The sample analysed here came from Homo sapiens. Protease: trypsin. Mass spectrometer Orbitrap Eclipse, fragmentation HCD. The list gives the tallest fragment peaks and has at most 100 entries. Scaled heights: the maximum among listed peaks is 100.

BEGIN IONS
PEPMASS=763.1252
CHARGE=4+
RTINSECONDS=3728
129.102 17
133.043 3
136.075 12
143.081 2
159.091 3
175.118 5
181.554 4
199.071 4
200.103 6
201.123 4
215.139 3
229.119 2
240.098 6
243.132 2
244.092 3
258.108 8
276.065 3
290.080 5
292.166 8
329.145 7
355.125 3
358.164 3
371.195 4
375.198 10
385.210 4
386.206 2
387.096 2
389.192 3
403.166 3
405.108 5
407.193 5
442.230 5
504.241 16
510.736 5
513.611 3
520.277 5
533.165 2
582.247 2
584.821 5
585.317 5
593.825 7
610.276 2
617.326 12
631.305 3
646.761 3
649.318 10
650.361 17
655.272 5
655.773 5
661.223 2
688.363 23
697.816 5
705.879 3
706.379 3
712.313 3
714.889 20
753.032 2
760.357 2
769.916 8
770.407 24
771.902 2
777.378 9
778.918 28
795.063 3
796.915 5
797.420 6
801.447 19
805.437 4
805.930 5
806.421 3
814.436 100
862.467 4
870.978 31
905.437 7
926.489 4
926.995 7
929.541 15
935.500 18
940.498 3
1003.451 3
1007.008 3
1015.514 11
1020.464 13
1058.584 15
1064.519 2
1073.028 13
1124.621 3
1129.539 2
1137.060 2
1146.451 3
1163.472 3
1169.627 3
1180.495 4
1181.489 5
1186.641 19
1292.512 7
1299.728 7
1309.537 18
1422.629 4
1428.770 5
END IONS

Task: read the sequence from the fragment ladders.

The precursor ion (m/z 763.1252, charge 4+) has a neutral mass of 3048.472 Da.

Series: y; read from: C-terminus; start: water plus a proton (19.018):
y1 175.118: +156.100 = R
y3 375.198: +200.080 = a gap that could be A + E
y4 504.241: +129.043 = E
y5 617.326: +113.085 = L/I
y6 688.363: +71.037 = A
y7 801.447: +113.084 = L/I
y8 929.541: +128.094 = K
y9 1058.584: +129.043 = E
y10 1186.641: +128.057 = Q
y11 1299.728: +113.087 = L/I
y12 1428.770: +129.042 = E
Last y -> MH+ (whole peptide): 1620.71 = a stretch that the mass alone does not identify

The b ladder begins at 1.007 (a proton) and is read from the N-terminus:
b2 292.166: +291.159 = a gap that could be K + Y
b3 407.193: +115.027 = D
b4 520.277: +113.084 = L/I
b5 649.318: +129.041 = E
b6 777.378: +128.060 = Q
b7 905.437: +128.059 = Q
b8 1020.464: +115.027 = D
b9 1180.495: +160.031 = C(+57.02)
b10 1309.537: +129.042 = E
b11 1422.629: +113.092 = L/I

Given the precursor mass, the b ion at 1422.629 and the y ion at 1428.770 break bonds that are 199.09 apart: a gap that could be A + Q

Result: (291.159 Da)DLEQQDC[+57.0215]EL(199.09 Da)ELQEKLALE(200.080 Da)R, incomplete where a mass is shown. Leu and Ile weigh the same, so both are written L.

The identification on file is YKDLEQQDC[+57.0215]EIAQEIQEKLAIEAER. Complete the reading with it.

291.159: YK, 291.158 by calculation
199.09: AQ, 199.096 by calculation
200.080: AE, 200.080 by calculation
Calculated mass 3048.471 Da; observed 3048.472 Da.

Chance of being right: 95%
Not ruled out: KYDLEQQDC[+57.0215]EIAQEIQEKLAIEAER, 5%
Peaks accounted for, assuming the first:
175.118 → y1 +R
375.198 → y3 +AE
504.241 → y4 +E
617.326 → y5 +I
688.363 → y6 +A
801.447 → y7 +L
929.541 → y8 +K
1058.584 → y9 +E
1186.641 → y10 +Q
593.825 → y10 2+
1299.728 → y11 +I
650.361 → y11 2+
1428.770 → y12 +E
714.889 → y12 2+
778.918 → y13 2+ +Q
814.436 → y14 2+ +A
870.978 → y15 2+ +I
935.500 → y16 2+ +E
1015.514 → y17 2+ +C[+57.0215]
1073.028 → y18 2+ +D
1137.060 → y19 2+ +Q
292.166 → b2 +YK
407.193 → b3 +D
520.277 → b4 +L
649.318 → b5 +E
777.378 → b6 +Q
389.192 → b6 2+
905.437 → b7 +Q
1020.464 → b8 +D
510.736 → b8 2+
1180.495 → b9 +C[+57.0215]
1309.537 → b10 +E
655.272 → b10 2+
1422.629 → b11 +I
1169.627 → y10-NH3
584.821 → y10-H2O 2+
585.317 → y10-NH3 2+
705.879 → y12-H2O 2+
706.379 → y12-NH3 2+
769.916 → y13-H2O 2+
770.407 → y13-NH3 2+
805.437 → y14-H2O 2+
805.930 → y14-NH3 2+
862.467 → y15-NH3 2+
926.489 → y16-H2O 2+
926.995 → y16-NH3 2+
1007.008 → y17-NH3 2+
1064.519 → y18-NH3 2+
631.305 → b5-H2O
760.357 → b6-NH3
1163.472 → b9-NH3
1292.512 → b10-NH3
646.761 → b10-NH3 2+
200.103 → AQ internal
201.123 → DL-CO internal
215.139 → LE-CO internal
229.119 → DL internal
240.098 → EQ-H2O internal
243.132 → LE internal
244.092 → QD internal
258.108 → EQ internal
276.065 → DC[+57.0215] internal
290.080 → C[+57.0215]E internal
329.145 → AQE internal
358.164 → DLE internal
371.195 → LEQ internal
385.210 → AIEA internal
386.206 → QEK internal
387.096 → DC[+57.0215]E-H2O internal
403.166 → C[+57.0215]EI internal
405.108 → DC[+57.0215]E internal
442.230 → EIAQ internal
533.165 → QDC[+57.0215]E internal
133.043 → imm C(cam)
136.075 → imm Y
655.773 → b10 2+ isotope
1181.489 → b9 isotope